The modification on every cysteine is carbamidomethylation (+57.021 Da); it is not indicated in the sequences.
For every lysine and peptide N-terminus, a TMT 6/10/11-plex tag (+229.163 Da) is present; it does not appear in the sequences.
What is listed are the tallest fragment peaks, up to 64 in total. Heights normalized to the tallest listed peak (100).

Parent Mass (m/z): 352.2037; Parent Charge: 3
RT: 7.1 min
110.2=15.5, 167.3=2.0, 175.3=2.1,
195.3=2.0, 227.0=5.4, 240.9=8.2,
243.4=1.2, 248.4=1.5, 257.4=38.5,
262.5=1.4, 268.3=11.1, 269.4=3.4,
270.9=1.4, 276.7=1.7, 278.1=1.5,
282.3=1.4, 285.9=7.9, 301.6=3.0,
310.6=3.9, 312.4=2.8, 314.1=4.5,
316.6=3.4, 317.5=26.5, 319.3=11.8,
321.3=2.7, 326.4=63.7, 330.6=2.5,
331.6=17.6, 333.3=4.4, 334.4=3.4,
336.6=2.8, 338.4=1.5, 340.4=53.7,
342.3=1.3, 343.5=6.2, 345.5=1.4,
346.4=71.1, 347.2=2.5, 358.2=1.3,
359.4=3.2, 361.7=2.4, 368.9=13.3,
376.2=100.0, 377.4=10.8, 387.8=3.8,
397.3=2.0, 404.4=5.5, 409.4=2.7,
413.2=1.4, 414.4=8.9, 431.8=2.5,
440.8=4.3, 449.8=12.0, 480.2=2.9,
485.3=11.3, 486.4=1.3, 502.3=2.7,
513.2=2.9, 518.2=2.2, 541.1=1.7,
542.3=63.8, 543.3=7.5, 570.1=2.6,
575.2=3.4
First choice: ALAGHGGSR [secure]
Intensity explained: 61%; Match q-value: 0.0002; From protein: Neurofibromin (Nf1, Q04690); Location: 306-314; Taxon: Mus musculus; Measured neutral mass: 1053.589 Da; Order taken from the database: A1-L2, G7-R9
Peak annotations: 319.3 y3, 376.2 y4, 513.2 y5, 257.4 y5++, 321.3 y7++, 414.4 b2, 485.3 b3, 542.3 b4, 340.4 b5++, 368.9 b6++ or y8-H2O++, 346.4 parent-H2O+++, 110.2 imm(H), 377.4 y4 isotope, 486.4 b3 isotope, 543.3 b4 isotope

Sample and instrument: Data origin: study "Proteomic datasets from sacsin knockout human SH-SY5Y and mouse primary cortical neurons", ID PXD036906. The origin of the sample is Mus musculus. Digest: trypsin. Fragmented using CID. MS2 resolution: low (0.5 m/z tolerance).